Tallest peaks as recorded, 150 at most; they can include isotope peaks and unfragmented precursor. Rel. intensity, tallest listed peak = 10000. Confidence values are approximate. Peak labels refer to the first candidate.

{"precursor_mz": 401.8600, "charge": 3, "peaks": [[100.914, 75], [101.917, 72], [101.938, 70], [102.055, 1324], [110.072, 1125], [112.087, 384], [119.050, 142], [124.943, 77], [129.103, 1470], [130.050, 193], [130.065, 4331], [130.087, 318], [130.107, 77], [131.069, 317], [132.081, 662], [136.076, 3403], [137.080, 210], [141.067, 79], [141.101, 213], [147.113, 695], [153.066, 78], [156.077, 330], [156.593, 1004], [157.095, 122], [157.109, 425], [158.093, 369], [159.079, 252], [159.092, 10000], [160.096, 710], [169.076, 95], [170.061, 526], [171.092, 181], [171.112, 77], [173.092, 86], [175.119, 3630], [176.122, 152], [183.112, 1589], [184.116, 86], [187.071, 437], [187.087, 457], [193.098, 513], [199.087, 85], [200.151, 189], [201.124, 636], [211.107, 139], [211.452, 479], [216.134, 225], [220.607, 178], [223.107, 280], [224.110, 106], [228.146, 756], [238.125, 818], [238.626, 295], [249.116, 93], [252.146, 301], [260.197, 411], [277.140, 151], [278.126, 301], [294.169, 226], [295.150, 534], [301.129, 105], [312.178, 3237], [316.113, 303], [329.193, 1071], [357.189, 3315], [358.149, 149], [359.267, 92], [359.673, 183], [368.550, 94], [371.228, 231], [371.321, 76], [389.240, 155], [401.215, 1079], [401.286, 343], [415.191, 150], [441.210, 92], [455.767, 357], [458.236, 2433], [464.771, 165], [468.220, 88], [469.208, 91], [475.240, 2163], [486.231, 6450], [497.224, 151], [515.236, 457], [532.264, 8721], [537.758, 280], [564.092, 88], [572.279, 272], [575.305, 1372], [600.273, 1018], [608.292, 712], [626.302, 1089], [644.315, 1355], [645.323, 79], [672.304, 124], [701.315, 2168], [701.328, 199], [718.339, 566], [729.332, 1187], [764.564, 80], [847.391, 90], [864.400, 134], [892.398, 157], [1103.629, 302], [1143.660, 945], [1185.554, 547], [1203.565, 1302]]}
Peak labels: 175.12 y1 +R | 312.18 y2 +H | 156.59 y2(2+) | 475.24 y3 +Y | 238.13 y3(2+) | 532.26 y4 +G | 718.34 y5 +W | 359.67 y5(2+) | 847.39 y6 +E | 228.15 b2 +RA | 357.19 b3 +E | 486.23 b4 +E | 672.30 b5 +W | 729.33 b6 +G | 892.40 b7 +Y | 515.24 b8(2+) +H | 157.11 y1-18 | 158.09 y1-17 | 294.17 y2-18 | 295.15 y2-17 | 701.32 y5-17 | 415.19 y6-18(2+) | 468.22 b4-18 | 469.21 b4-17 | 200.15 a2 | 329.19 a3 | 458.24 a4 | 644.32 a5 | 864.40 a7 | 1203.57 precursor | 301.13 internal-YH | 358.15 internal-GYH | 102.06 imm. E | 110.07 imm. H | 112.09 imm. R-17 | 136.08 imm. Y | 159.09 imm. W | 137.08 imm. Y isotope | 157.10 y2(2+) isotope | 160.10 imm. W isotope | 176.12 y1 isotope | 238.63 y3(2+) isotope | 645.32 a5 isotope
Possible peptides:
  RAEEWGYHR (confidence 99%)
Formula: C53H74N18O15
Calculated mass: 1202.5581 Da
Mass error: +0.1 ppm
Bond coverage: 7 of 8
Protein: Uncharacterized protein YvbT (yvbT, O32254)
Location: 38-46
Precursor neutral mass: 1202.558 Da

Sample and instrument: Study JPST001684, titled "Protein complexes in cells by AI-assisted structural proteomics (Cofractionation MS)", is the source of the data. The origin of the sample is Bacillus subtilis subsp. subtilis str. 168. Conditions of this sample: strain: 168. Proteins were cut into peptides with trypsin. The measurements were made on Q Exactive.